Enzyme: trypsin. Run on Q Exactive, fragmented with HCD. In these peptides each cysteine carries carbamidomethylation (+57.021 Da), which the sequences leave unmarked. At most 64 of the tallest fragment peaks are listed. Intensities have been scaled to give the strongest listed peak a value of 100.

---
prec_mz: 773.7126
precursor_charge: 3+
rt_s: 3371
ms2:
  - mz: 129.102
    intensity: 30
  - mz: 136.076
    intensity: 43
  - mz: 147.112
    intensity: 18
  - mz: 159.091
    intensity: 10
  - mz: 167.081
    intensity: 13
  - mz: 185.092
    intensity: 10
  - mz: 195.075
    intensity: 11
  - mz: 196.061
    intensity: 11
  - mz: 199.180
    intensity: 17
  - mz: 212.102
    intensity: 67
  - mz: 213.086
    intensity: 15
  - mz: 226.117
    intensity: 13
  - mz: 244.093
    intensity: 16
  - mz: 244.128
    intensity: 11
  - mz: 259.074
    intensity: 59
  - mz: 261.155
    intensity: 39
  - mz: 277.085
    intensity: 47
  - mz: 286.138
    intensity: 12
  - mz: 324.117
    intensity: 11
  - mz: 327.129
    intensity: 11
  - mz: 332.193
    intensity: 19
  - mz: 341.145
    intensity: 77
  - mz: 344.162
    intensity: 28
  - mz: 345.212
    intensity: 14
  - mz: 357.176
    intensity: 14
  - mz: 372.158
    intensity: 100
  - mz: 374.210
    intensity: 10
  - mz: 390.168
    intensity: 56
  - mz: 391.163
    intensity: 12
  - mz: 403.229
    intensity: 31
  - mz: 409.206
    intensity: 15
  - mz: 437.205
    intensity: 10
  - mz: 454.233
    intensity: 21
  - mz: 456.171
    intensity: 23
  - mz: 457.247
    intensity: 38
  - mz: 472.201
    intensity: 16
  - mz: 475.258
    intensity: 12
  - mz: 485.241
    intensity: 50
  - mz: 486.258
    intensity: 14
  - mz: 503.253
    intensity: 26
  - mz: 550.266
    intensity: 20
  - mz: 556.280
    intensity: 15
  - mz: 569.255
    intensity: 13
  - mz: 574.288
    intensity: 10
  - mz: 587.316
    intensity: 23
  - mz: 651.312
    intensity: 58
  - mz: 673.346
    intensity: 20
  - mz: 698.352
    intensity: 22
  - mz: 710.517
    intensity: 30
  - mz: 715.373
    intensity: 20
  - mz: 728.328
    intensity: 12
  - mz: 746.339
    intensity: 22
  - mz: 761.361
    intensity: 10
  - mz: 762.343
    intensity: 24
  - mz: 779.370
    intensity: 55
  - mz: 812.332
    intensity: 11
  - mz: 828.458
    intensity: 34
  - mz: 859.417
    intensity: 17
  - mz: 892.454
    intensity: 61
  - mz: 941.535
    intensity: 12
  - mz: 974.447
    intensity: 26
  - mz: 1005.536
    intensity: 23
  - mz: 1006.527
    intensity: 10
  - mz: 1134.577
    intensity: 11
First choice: EM[+15.9949]LIADGIDPNELLQTM[+15.9949]AANK
Assignment confidence: 0.99
PTMs: oxidation on M2 and oxidation on M17; Chemical formula: C97H163N25O36S2; Monoisotopic mass: 2318.1134 Da
Fragment annotation: 147.112 [y1+]; 261.155 [y2+]; 332.193 [y3+]; 403.229 [y4+]; 550.266 [y5+]; 651.312 [y6+]; 779.370 [y7+]; 892.454 [y8+]; 1005.536 [y9+]; 1134.577 [y10+]; 673.346 [y12++]; 277.085 [b2+]; 390.168 [b3+]; 503.253 [b4+]; 574.288 [b5+]; 746.339 [b7+]; 859.417 [b8+]; 974.447 [b9+]; 129.102 [y1-H2O+]; 244.128 [y2-NH3+]; 587.316 [y6-CH4SO+]; 715.373 [y7-CH4SO+]; 761.361 [y7-H2O+]; 762.343 [y7-NH3+]; 828.458 [y8-CH4SO+]; 941.535 [y9-CH4SO+]; 213.086 [b2-CH4SO+]; 259.074 [b2-H2O+]; 372.158 [b3-H2O+]; 485.241 [b4-H2O+]; 556.280 [b5-H2O+]; 728.328 [b7-H2O+]; 475.258 [a4+]; 212.102 [int PN]; 244.093 [int NE]; 286.138 [int DGI]; 327.129 [int DPN]; 341.145 [int PNE]; 357.176 [int NEL]; 374.210 [int M[+15.9949]LI]; 391.163 [int TM[+15.9949]AA]; 456.171 [int DPNE]